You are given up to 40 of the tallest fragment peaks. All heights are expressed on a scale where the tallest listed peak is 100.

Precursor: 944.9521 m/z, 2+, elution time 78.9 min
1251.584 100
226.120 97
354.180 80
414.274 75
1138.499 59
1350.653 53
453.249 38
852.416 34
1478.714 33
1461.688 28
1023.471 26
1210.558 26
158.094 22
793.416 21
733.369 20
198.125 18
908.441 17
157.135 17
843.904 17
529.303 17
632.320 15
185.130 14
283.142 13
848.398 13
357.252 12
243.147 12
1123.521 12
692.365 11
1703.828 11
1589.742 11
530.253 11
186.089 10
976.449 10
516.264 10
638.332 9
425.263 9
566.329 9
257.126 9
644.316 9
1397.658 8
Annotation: [(357.252, "y3+ +PLK"), (414.274, "y4+ +G"), (529.303, "y5+ +D"), (692.365, "y6+ +Y"), (793.416, "y7+ +T"), (908.441, "y8+ +D"), (1023.471, "y9+ +D"), (1138.499, "y10+ +D"), (1251.584, "y11+ +L"), (1350.653, "y12+ +V"), (1478.714, "y13+ +Q"), (1703.828, "y15+ +PQ"), (852.416, "y15++"), (186.089, "b2+ +NA"), (283.142, "b3+ +P"), (638.332, "b6+ +QQV"), (1461.688, "y13-NH3+"), (1589.742, "y14-NH3+"), (843.904, "y15-NH3++"), (158.094, "a2+"), (198.125, "int. PQ-CO"), (226.120, "int. PQ"), (257.126, "int. QQ"), (354.180, "int. PQQ"), (453.249, "int. PQQV")]
Top candidate: NAPQQVLDDDTYDGPLK [0.99]
Mods: none | Calculated mass: 1887.8850 Da | Precursor mass error: +2.4 ppm | Share of listed intensity explained: 81% | Bonds covered: 13 of 16 | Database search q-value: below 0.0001 | Observed mass: 1887.890 Da | Order not fixed by the main ion series: N1-A2, P15-K17

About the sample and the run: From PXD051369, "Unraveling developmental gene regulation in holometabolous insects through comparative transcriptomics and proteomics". Species: Bombyx mori. Conditions of this sample: material: whole animal; time: egg, freshly laid (white); stage: egg. Proteins were cut into peptides with trypsin. Run on Orbitrap Exploris 480, fragmented with HCD.